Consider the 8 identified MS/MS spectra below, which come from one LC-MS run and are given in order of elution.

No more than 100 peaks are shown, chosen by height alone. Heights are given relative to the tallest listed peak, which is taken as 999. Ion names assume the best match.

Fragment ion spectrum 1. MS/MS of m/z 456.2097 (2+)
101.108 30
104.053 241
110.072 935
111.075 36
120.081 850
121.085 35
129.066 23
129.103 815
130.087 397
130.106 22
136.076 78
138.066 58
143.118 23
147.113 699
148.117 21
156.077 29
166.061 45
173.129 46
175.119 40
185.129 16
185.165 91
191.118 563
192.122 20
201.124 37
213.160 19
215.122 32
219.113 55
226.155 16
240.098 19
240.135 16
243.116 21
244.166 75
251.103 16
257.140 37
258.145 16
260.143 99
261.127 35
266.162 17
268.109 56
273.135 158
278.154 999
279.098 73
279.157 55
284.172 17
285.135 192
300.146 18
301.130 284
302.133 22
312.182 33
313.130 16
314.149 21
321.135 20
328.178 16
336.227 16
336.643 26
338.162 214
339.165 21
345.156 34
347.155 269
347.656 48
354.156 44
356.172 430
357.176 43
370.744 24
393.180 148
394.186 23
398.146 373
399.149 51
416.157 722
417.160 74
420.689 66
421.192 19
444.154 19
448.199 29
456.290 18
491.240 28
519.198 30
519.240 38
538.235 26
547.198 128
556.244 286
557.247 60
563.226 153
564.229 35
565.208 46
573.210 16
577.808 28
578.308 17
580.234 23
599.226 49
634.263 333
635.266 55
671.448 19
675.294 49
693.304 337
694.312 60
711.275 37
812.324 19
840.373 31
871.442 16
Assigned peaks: y2+ (278.154), imm H (110.072), imm F (120.081), y1-H2O+ (129.103), int HYD (416.157), y1+ (147.113), a2+ (191.118), b3+ (356.172), y1-NH3+ (130.087), y5+ (693.304), b5+ (634.263), y4+ (556.244), int HY (301.130), y5++ (347.155), imm M (104.053), b3-H2O+ (338.162), int FH (285.135), int HY-CO (273.135), int FHYD (563.226), y3+ (393.180), int HYDM (547.198), y2-H2O+ (260.143), imm Y (136.076), int HYD 13C (417.160), int YD (279.098), y6++ (420.689), y5+ 13C (694.312), y4+ 13C (557.247), b2+ (219.113), y2+ 13C (279.157), b5+ 13C (635.266), y5-H2O+ (675.294), y5++ 13C (347.656), b3+ 13C (357.176), b4+ (519.240), int FH-CO (257.140), imm H 13C (111.075), imm F 13C (121.085), y2-NH3+ (261.127), int FHYD 13C (564.229), y6+ (840.373), imm K (101.108), int FHY (448.199), a4+ (491.240), y4-H2O+ (538.235), y3+ 13C (394.186), int HY 13C (302.133), y1-H2O+ 13C (130.106), y1+ 13C (148.117), b3-H2O+ 13C (339.165), a2+ 13C (192.122), y6++ 13C (421.192), a3+ (328.178), int FH-CO 13C (258.145), int YD-CO (251.103)
Proposed peptide: AFHYDMK, probability 0.99
Modified residues: none
Backbone bonds with an ion: 6 of 6
Source protein: Pantetheinase (VNN1, O95497)

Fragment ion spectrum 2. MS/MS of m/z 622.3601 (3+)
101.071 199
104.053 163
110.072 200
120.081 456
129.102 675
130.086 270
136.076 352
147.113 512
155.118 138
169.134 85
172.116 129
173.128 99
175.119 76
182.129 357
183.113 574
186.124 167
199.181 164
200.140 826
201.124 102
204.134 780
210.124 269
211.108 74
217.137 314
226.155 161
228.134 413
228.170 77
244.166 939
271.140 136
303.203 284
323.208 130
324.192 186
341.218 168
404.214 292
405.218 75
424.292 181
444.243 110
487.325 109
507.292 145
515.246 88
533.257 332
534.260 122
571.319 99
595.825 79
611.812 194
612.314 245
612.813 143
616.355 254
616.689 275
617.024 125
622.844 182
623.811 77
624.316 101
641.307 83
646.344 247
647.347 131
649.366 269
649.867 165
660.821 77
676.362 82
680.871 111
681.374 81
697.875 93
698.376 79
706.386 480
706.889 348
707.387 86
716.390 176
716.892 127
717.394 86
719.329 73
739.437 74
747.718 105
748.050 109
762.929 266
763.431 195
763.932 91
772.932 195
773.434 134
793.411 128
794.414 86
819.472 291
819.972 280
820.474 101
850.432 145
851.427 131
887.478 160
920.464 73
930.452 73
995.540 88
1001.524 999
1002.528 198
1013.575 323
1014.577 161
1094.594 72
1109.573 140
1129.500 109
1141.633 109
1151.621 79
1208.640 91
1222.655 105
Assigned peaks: y5++ (244.166), a2+ (200.140), y2+ (204.134), y1-H2O+ (129.102), y1+ (147.113), y14++ (706.386), b2+ (228.134), y14++ 13C (706.889), y10+ (1013.575), y16++ (819.472), y3+ (303.203), y16++ 13C (819.972), precursor-H2O+++ 13C (616.689), y1-NH3+ (130.086), y13++ (649.366), b2-H2O+ (210.124), y15++ (762.929), precursor-H2O+++ (616.355), a1+ (101.071), y15++ 13C (763.431), b15-H2O++ (772.932), b3-NH3+ (324.192), b14-H2O++ (716.390), b3+ (341.218), y2-H2O+ (186.124), y13++ 13C (649.867), y10+ 13C (1014.577), y10++ (507.292), int NGV (271.140), b15-H2O++ 13C (773.434), b3-H2O+ (323.208), b14-H2O++ 13C (716.892), precursor-H2O+++ 13C2 (617.024), b13-H2O++ (680.871), y11+ (1141.633), y5+ (487.325), y16++ 13C2 (820.474), y11++ (571.319), y14-NH3++ (697.875), y15++ 13C2 (763.932), b14-H2O++ 13C2 (717.394), y14++ 13C2 (707.387), b13-H2O++ 13C (681.374), y14-NH3++ 13C (698.376), b2-NH3+ (211.108)
Proposed peptide: QVLLNGVQPSRADALVGK, probability 0.99
Modified residues: none
Backbone bonds with an ion: 10 of 17
Source protein: Complement C3 (C3, Q2UVX4)

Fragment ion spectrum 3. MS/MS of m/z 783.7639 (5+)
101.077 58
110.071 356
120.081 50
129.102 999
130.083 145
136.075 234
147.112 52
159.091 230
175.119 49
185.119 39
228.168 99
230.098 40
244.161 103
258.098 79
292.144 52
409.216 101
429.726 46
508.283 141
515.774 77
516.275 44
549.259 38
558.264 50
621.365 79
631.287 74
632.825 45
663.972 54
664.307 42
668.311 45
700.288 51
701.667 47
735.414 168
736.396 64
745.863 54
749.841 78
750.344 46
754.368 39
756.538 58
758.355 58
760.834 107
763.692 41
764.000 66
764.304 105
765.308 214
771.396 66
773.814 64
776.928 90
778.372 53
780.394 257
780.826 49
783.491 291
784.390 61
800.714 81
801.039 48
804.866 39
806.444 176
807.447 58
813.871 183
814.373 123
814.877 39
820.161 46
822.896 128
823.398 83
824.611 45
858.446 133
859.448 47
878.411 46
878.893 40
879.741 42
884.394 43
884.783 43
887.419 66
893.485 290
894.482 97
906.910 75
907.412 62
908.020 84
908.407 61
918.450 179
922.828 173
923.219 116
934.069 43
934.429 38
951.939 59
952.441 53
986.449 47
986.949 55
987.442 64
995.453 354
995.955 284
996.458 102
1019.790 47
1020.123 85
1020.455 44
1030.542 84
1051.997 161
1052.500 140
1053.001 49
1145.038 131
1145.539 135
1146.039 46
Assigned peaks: imm H (110.071), y17++ (995.453), y8+ (893.485), y17++ 13C (995.955), imm Y (136.075), imm W (159.091), b13++ (813.871), y7+ (806.444), y6+ (735.414), y18++ (1051.997), y4+ (508.283), y18++ 13C (1052.500), y19++ 13C (1145.539), b7+ (858.446), y19++ (1145.038), y14++ (822.896), b13++ 13C (814.373), y17++ 13C2 (996.458), y3+ (409.216), b2+ (228.168), y8+ 13C (894.482), y25+++ 13C (1020.123), y9+ (1030.542), y14++ 13C (823.398), y5+ (621.365), b12++ (749.841), y9++ (515.774), b14++ (906.910), b10-NH3++ (631.287), y15++ (887.419), y17-H2O++ 13C2 (987.442), b14++ 13C (907.412), y16++ (951.939), y7+ 13C (807.447), y17-H2O++ 13C (986.949), y17+++ (663.972), y16++ 13C (952.441), imm F (120.081), b9++ (558.264), y1+ (175.119), y18++ 13C2 (1053.001), y25+++ (1019.790), y18+++ (701.667), y17-H2O++ (986.449), b7+ 13C (859.448), y15-H2O++ (878.411), b12++ 13C (750.344), y19++ 13C2 (1146.039), b7++ (429.726), b11++ (668.311), y11++ (632.825), y9++ 13C (516.275), y25+++ 13C2 (1020.455), b21+++ (884.394), y17+++ 13C (664.307), y22+++ (879.741), y19+++ (763.692), b13++ 13C2 (814.877), y13++ (754.368), b13-H2O++ (804.866), b9-H2O++ (549.259)
Proposed peptide: VKYKDHSPC(+57.02)YGYQWLSEEHQDAYHSANLVFSR, probability 0.99
Modified residues: carbamidomethylation on C9
Backbone bonds with an ion: 22 of 31
Source protein: Alpha-2-macroglobulin (A2M, Q7SIH1)

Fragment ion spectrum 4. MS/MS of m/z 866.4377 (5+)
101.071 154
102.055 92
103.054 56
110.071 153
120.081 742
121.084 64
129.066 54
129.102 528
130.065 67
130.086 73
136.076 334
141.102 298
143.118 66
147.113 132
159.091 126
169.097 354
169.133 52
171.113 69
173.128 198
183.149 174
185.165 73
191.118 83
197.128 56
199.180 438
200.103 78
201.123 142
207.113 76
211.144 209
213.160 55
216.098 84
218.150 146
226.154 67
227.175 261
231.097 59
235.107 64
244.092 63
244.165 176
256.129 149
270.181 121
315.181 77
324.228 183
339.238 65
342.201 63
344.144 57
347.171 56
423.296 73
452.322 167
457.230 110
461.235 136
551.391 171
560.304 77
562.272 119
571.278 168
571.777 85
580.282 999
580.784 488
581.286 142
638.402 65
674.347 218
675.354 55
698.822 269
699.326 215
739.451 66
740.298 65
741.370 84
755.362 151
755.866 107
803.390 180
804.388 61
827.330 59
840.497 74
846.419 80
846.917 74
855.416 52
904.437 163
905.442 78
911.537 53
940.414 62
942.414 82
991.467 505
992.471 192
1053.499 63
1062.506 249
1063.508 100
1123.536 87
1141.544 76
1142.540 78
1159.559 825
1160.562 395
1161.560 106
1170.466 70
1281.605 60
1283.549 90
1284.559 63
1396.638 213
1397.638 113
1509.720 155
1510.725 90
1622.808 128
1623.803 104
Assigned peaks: y11++ (580.282), y11+ (1159.559), imm F (120.081), y1-H2O+ (129.102), y9+ (991.467), y11++ 13C (580.784), a2+ (199.180), y11+ 13C (1160.562), int PA (169.097), int PA-CO (141.102), b12++ (698.822), b2+ (227.175), y10+ (1062.506), y6+ (674.347), b12++ 13C (699.326), b12+ (1396.638), int PL (211.144), y9+ 13C (992.471), int PLL (324.228), y7+ (803.390), int PL-CO (183.149), y11-H2O++ (571.278), int KPLL (452.322), y8+ (904.437), b13+ (1509.720), imm Q (101.071), imm H (110.071), b13++ (755.362), int PAS (256.129), y2+ (218.150), y2-NH3+ (201.123), y11++ 13C2 (581.286), y4+ (461.235), y1+ (147.113), b14+ (1622.808), imm W (159.091), b12+ 13C (1397.638), b4+ (457.230), b13++ 13C (755.866), y11+ 13C2 (1161.560), b14+ 13C (1623.803), y10+ 13C (1063.508), imm E (102.055), b13+ 13C (1510.725), y11-H2O++ 13C (571.777), int DQ-CO (216.098), b15-H2O++ (846.419), y11-NH3+ (1142.540), y8+ 13C (905.442), int WK (315.181), y5+ (560.304), int SF-CO (207.113), y11-H2O+ (1141.544), b15-H2O++ 13C (846.917), y1-NH3+ (130.086), int LV-CO (185.165), int PLLV (423.296), int KP (226.154), int PHDQFD (740.298), int KPL (339.238), int SF (235.107), imm F 13C (121.084), int DQ (244.092), b3+ (342.201), y7+ 13C (804.388), b11+ (1281.605), int TE (231.097), int LDD (344.144), int VP (197.128), y6+ 13C (675.354), int LV (213.160), int VP-CO (169.133), b15++ (855.416)
Proposed peptide: ILDDLSPHDQFDLISFSSEATTWKPLLVPASTENVNEAK, probability 0.99
Modified residues: none
Backbone bonds with an ion: 18 of 38
Source protein: Inter-alpha-trypsin inhibitor heavy chain H4 (ITIH4, Q3T052)

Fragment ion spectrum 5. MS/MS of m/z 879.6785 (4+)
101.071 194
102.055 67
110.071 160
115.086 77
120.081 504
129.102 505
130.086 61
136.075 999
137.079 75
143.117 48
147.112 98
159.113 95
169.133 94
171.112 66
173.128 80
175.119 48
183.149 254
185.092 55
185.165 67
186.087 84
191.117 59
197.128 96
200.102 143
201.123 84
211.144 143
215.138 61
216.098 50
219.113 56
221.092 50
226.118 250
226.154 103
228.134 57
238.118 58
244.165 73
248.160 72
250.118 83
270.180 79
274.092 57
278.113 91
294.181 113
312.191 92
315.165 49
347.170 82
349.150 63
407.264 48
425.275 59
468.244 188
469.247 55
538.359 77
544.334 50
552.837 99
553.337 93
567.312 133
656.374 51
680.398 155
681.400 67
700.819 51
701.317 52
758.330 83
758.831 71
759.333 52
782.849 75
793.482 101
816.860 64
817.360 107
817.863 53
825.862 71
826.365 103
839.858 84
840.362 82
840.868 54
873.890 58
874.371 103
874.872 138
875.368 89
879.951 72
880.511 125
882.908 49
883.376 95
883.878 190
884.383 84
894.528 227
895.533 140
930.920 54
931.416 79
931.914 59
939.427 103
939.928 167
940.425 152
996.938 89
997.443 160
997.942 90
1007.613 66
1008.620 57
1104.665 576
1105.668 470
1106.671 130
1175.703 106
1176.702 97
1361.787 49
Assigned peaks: imm Y (136.075), y10+ (1104.665), y1-H2O+ (129.102), imm F (120.081), y10+ 13C (1105.668), int PL-CO (183.149), y8+ (894.528), imm Q (101.071), b14++ 13C (883.878), y4+ (468.244), b15++ (939.928), b16++ 13C (997.443), y6+ (680.398), b15++ 13C (940.425), int PL (211.144), int QA (200.102), y8+ 13C (895.533), b14-NH3++ (874.872), y5+ (567.312), y10+ 13C2 (1106.671), int PLT-H2O (294.181), y11+ (1175.703), int PK (226.154), b14-H2O++ (874.371), y7+ (793.482), y10++ (552.837), y1+ (147.112), y11+ 13C (1176.702), int LT-H2O (197.128), b14++ (883.376), y10++ 13C (553.337), int PLT (312.191), int NY (278.113), b16++ 13C2 (997.942), b16++ (996.938), b14-NH3++ 13C (875.368), b14++ 13C2 (884.383), int SI (201.123), int GQ (186.087), b13++ (839.858), int NY-CO (250.118), b12++ (758.330), b13++ 13C (840.362), int SI-CO (173.128), b15-NH3++ (931.416), int LVG (270.180), int PLTLL (538.359), imm Y 13C (137.079), y2+ (248.160), b12++ 13C (758.831), imm E (102.055), y6+ 13C (681.400), y9+ (1007.613), int YGQ (349.150), y1-NH3+ (130.086), int LT (215.138), int FA-CO (191.117), int PLTL (425.275), b15-NH3++ 13C (931.914), int IN (228.134), y9+ 13C (1008.620), int FA (219.113), a2+ (185.092), y4+ 13C (469.247), b15-H2O++ (930.920), b13++ 13C2 (840.868), b12++ 13C2 (759.333), int YG (221.092), int SIN (315.165)
Proposed peptide: DPKDFADRFMYEYSINYGQAPLTLLVGYTK, probability 0.90
Modified residues: none
Backbone bonds with an ion: 15 of 29
Source protein: Vitamin D-binding protein (GC, Q3MHN5)

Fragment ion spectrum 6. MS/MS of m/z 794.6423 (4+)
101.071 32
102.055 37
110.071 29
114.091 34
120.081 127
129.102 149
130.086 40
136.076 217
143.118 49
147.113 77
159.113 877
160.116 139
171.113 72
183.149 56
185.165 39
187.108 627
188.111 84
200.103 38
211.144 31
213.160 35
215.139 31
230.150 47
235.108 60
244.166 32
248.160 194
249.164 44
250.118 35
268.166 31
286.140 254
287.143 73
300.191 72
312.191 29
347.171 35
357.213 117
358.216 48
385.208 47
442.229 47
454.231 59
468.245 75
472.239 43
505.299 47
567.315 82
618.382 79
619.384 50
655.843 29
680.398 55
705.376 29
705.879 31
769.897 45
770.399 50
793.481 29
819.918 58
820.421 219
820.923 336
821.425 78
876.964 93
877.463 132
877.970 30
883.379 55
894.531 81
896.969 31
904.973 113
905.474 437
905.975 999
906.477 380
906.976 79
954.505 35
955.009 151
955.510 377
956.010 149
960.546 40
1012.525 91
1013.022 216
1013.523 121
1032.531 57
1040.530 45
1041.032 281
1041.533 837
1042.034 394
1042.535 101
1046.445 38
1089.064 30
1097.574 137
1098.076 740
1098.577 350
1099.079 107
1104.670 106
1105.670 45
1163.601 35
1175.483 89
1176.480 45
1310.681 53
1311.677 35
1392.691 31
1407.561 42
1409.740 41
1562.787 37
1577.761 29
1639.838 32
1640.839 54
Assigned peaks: imm Y (136.076), y2+ (248.160), y1-H2O+ (129.102), imm F (120.081), y10+ (1104.670), b9+ (1175.483), y5+ (567.315), y8+ (894.531), y1+ (147.113), y4+ (468.245), a2+ (235.108), b7+ (883.379), y6+ (680.398), y2-H2O+ (230.150), b9+ 13C (1176.480), y10+ 13C (1105.670), y2+ 13C (249.164), b11-H2O+ (1407.561), y1-NH3+ (130.086), b8+ (1046.445), imm E (102.055), imm Q (101.071)
Proposed peptide: DFADRFMYEYSINYGQAPLTLLVGYTK, probability 0.90
Modified residues: none
Backbone bonds with an ion: 10 of 26
Source protein: Vitamin D-binding protein (GC, Q3MHN5)
Probably mixed in: SVLGDVGITEVFSDRADLSGITK (3+, m/z 793.75): b2+ (187.108), b3+ (300.191), b4+ (357.213), b5+ (472.239), y5+ (505.299), y6+ (618.382), y9+ (960.546)

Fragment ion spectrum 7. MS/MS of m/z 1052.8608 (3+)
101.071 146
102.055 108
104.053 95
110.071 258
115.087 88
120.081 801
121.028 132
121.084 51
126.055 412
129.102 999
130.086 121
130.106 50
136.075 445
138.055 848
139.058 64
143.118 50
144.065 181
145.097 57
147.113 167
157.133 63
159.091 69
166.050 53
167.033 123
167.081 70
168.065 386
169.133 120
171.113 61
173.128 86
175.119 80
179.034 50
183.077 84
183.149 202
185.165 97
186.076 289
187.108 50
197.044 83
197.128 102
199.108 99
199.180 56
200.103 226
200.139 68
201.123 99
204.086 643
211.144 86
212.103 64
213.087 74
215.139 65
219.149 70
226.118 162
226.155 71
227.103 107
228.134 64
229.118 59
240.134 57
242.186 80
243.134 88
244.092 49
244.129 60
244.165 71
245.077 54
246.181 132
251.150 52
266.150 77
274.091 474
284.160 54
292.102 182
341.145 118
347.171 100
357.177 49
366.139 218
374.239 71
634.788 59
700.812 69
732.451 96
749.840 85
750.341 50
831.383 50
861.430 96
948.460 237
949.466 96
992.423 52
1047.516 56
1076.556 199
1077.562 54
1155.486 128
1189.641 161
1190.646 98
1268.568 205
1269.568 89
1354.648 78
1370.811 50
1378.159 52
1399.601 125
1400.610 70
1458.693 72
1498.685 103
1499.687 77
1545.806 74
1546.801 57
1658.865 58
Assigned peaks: y1-H2O+ (129.102), imm F (120.081), imm Y (136.075), y9+ (948.460), b10+ (1268.568), y10+ (1076.556), y1+ (147.113), y11+ (1189.641), imm Q (101.071), y2+ (246.181), b9+ (1155.486), b11+ (1399.601), y1-NH3+ (130.086), imm E (102.055), b12+ (1498.685), y11+ 13C (1190.646), y8+ (861.430), y9+ 13C (949.466), imm M (104.053), b10+ 13C (1269.568), b12++ (749.840), b2+ (242.186), b12+ 13C (1499.687), y14+ (1545.806), y3+ (374.239), b11+ 13C (1400.610), b10++ (634.788), y14+ 13C (1546.801), y10+ 13C (1077.562), b8+ (992.423), imm F 13C (121.084), b12++ 13C (750.341), y1-H2O+ 13C (130.106), int IEN (357.177)
Proposed peptide: KLEDDFDEYIMVIENIIKSGSDEVQVK, probability 0.99
Modified residues: none
Backbone bonds with an ion: 14 of 26
Source protein: Complement C3 (C3, Q2UVX4)

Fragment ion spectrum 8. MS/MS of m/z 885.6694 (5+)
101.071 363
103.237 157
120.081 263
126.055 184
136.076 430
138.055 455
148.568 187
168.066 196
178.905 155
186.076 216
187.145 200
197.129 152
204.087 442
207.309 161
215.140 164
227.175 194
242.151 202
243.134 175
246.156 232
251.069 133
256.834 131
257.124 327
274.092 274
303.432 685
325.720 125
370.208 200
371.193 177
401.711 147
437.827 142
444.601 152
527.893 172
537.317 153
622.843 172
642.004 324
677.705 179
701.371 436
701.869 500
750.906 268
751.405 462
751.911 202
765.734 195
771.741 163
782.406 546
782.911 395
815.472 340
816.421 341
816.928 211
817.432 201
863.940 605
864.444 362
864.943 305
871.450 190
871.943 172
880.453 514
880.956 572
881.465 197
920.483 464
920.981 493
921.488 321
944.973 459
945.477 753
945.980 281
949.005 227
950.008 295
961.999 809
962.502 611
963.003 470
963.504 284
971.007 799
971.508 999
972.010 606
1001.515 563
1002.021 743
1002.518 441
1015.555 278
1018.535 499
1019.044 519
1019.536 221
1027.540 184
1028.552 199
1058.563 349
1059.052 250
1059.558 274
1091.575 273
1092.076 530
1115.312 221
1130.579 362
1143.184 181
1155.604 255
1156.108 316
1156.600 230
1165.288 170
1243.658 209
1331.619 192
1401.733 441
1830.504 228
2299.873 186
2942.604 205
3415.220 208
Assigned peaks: b15++ 13C (971.508), b15-H2O++ (961.999), b15++ (971.007), y17++ 13C (945.477), y18++ 13C (1002.021), b15-H2O++ 13C (962.502), b15++ 13C2 (972.010), b13++ (863.940), y16++ 13C (880.956), y18++ (1001.515), b12++ (782.406), b17++ 13C (1092.076), b16-H2O++ 13C (1019.044), y16++ (880.453), y13++ 13C (701.869), b16-H2O++ (1018.535), b14++ 13C (920.981), b15-H2O++ 13C2 (963.003), b14++ (920.483), y14++ 13C (751.405), y17++ (944.973), y13+ (1401.733), y18++ 13C2 (1002.518), y13++ (701.371), imm Y (136.076), b12++ 13C (782.911), imm Q (101.071), b13++ 13C (864.444), y10+ (1130.579), y15++ (816.421), y7+ (815.472), int QQ (257.124), b14++ 13C2 (921.488), b18++ 13C (1156.108), b13++ 13C2 (864.943), b15-H2O++ 13C3 (963.504), y17++ 13C2 (945.980), y9+ (1015.555), b17++ (1091.575), y14++ (750.906), imm F (120.081), b18++ (1155.604), y2+ (246.156), b18++ 13C2 (1156.600), y15++ 13C (816.928), y11+ (1243.658), int IQ (242.151), y14++ 13C2 (751.911), y15++ 13C2 (817.432), int LT-CO (187.145), int IQQ (370.208), y16++ 13C2 (881.465), int LL (227.175), y16-H2O++ (871.450), b16++ (1027.540), int LEQ (371.193), int IE (243.134), int LT (215.140), int LT-H2O (197.129)
Proposed peptide: YIFHSFIERLWAYLTIQQLLEQMVSALDAEKQALEAR, probability 0.99
Modified residues: none
Backbone bonds with an ion: 18 of 36
Source protein: Inter-alpha-trypsin inhibitor heavy chain H4 (ITIH4, Q3T052)

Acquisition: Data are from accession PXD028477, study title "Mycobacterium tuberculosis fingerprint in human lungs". The study covers Homo sapiens and Mycobacterium tuberculosis H37Rv. The sample: material: exhaled breath condensate; extract: total protein, trypsin digest. Peptides were generated by digestion with trypsin. The experiment used Q Exactive HF-X as its mass spectrometer.